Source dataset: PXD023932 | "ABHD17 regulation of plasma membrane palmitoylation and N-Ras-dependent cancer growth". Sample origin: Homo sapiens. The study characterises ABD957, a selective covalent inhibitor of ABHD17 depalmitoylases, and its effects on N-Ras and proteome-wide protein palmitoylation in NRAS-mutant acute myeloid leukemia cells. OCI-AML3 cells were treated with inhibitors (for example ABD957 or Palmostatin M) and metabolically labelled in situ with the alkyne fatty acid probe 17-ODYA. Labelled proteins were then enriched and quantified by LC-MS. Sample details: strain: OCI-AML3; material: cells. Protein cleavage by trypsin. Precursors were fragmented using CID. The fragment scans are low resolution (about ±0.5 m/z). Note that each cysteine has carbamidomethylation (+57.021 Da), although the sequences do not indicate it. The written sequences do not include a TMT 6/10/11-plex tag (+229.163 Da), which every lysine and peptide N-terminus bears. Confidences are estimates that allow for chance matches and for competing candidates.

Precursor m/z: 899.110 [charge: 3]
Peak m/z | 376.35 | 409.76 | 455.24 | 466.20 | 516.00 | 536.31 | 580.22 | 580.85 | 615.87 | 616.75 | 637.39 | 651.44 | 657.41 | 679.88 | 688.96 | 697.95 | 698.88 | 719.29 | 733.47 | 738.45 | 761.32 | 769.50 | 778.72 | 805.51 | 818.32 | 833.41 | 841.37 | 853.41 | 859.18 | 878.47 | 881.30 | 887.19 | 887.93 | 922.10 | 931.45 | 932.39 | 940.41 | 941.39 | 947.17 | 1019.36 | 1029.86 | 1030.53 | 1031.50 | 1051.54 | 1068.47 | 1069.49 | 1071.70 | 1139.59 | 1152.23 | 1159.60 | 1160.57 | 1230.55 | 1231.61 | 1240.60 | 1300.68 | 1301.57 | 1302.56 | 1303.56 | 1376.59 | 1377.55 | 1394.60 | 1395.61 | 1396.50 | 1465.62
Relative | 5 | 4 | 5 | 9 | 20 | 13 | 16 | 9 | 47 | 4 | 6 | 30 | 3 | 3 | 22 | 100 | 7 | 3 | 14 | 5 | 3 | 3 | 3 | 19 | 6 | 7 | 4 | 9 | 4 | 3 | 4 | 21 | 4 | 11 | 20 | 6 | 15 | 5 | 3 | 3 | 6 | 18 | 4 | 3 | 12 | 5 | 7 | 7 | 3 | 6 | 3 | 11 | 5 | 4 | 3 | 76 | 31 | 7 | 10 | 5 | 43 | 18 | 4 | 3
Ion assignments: 376.35 -> y1 +K, 536.31 -> y2 +C, 637.39 -> y3 +T, 738.45 -> y4 +T, 853.41 -> y5 +D, 940.41 -> y6 +S, 1068.47 -> y7 +Q, 1139.59 -> y8 +A, 1240.60 -> y9 +T, 1394.60 -> y11 +PG, 697.95 -> y11^2, 1465.62 -> y12 +A, 733.47 -> y12^2, 833.41 -> y14^2 +EA, 761.32 -> b4, 818.32 -> b5 +G, 931.45 -> b6 +L, 466.20 -> b6^2, 1030.53 -> b7 +V, 516.00 -> b7^2, 1159.60 -> b8 +E, 580.22 -> b8^2, 1230.55 -> b9 +A, 615.87 -> b9^2, 1301.57 -> b10 +A, 651.44 -> b10^2, 878.47 -> b15^2, 922.10 -> b16^2 +S, 1029.86 -> b18^2 +DT, 1051.54 -> y7-NH3, 1376.59 -> y11-H2O, 688.96 -> y11-H2O^2, 719.29 -> b12-H2O^2, 805.51 -> b14-H2O^2, 932.39 -> b6+i, 941.39 -> y6+i, 1031.50 -> b7+i, 1069.49 -> y7+i, 1231.61 -> b9+i, 1302.56 -> b10+i, 1377.55 -> y11-H2O+i, 1395.61 -> y11+i
What it could be:
* CENQGLVEAAPGTAQSDTTCK (0.99)
Calculated mass: 2694.2995 Da
Explained intensity: 86%
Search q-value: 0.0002
Protein: Tumor necrosis factor receptor superfamily member 3 (LTBR, P36941)
Residues the ladder does not order: C1-Q4, P11-G12